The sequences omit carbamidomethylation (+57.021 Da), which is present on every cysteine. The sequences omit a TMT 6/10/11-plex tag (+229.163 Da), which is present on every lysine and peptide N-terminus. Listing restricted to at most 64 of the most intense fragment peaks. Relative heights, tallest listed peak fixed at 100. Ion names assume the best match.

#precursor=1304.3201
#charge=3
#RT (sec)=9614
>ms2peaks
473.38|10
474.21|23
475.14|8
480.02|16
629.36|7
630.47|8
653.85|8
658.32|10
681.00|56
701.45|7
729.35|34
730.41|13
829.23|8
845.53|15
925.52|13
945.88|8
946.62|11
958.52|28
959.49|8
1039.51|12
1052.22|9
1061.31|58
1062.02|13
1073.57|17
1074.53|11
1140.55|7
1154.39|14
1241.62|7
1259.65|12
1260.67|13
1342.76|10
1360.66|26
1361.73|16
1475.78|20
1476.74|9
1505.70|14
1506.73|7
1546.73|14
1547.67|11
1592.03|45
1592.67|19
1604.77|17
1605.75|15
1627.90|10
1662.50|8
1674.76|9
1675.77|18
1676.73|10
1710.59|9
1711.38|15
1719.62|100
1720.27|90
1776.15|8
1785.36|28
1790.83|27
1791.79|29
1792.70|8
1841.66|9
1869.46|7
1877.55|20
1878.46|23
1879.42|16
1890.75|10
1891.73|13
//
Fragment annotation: [(473.38, "y2"), (629.36, "y3"), (845.53, "y5"), (958.52, "y6"), (480.02, "y6++"), (1073.57, "y7"), (1259.65, "y8"), (630.47, "y8++"), (1360.66, "y9"), (681.00, "y9++"), (1475.78, "y10"), (1546.73, "y11"), (1674.76, "y12"), (1890.75, "y14"), (945.88, "y14++"), (1061.31, "y16++"), (1154.39, "y18++"), (1592.03, "y26++"), (474.21, "b2"), (658.32, "b4"), (729.35, "b5"), (925.52, "b7"), (1039.51, "b8"), (1140.55, "b9"), (1505.70, "b12"), (1604.77, "b13"), (1675.77, "b14"), (1790.83, "b15"), (946.62, "b16++"), (1720.27, "b29++"), (1662.50, "y28-NH3++"), (701.45, "a5"), (475.14, "b2 iso1"), (730.41, "b5 iso1"), (959.49, "y6 iso1"), (1074.53, "y7 iso1"), (1361.73, "y9 iso1"), (1476.74, "y10 iso1"), (1506.73, "b12 iso1"), (1547.67, "y11 iso1"), (1605.75, "b13 iso1"), (1676.73, "b14 iso1"), (1791.79, "b15 iso1")]
What it could be:
1. LMPSAPVNTTTYVADTESEQADTWDLSERPK, 0.99
Modified residues: only the fixed ones
Chemical formula: C164[13C]8H270N40[15N]2O59S
Calculated monoisotopic mass: 3909.9348 Da
Intensity explained: 69%
Backbone bonds with an ion: 22 of 30
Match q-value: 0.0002
Protein: Nibrin (NBN, O60934)
Residues: 352-382
Measured neutral mass: 3909.938 Da

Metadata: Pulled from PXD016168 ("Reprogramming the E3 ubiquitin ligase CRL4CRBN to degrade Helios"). Origin (species): Homo sapiens. Experimental condition: run type: fraction series; strain: Jurkat; material: cells; health: T-cell acute lymphoblastic leukemia cell line; time: 4 hours; tmt channels: vehicle (DMSO) x3, ALV1 1 µM, ALV2 1 µM; fraction: 4. Protease for the digest: trypsin. Fragment spectra were generated by CID and measured on Orbitrap Fusion Lumos. Fragments were measured at unit resolution, so match them within 0.5 m/z.